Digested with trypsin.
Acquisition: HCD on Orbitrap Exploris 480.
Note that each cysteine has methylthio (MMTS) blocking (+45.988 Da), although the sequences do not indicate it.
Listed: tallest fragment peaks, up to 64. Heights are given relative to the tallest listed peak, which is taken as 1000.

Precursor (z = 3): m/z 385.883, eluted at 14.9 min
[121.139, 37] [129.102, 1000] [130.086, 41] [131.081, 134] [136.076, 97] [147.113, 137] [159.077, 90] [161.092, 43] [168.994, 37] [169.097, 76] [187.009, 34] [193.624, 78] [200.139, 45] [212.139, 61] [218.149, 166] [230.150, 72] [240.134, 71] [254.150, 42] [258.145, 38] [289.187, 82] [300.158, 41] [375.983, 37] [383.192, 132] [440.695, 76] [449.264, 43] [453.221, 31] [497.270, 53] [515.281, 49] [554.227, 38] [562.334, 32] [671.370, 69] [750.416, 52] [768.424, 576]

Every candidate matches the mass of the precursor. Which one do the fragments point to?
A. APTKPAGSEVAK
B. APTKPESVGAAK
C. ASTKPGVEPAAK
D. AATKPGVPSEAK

C, ASTKPGVEPAAK.

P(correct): 99%
What each peak is: y1 = 147.113 | y2 = 218.149 | y3 = 289.187 | y4(2+) = 193.624 | y5 = 515.281 | y5(2+) = 258.145 | y7 = 671.370 | y8 = 768.424 | b2 = 159.077 | y1-H2O = 129.102 | y1-NH3 = 130.086 | y2-H2O = 200.139 | y5-H2O = 497.270 | y8-H2O = 750.416 | a2 = 131.081 | internal PA = 169.097 | internal TK-H2O = 212.139 | internal TK = 230.150 | internal PAA = 240.134 | internal PGV = 254.150 | internal PGVE = 383.192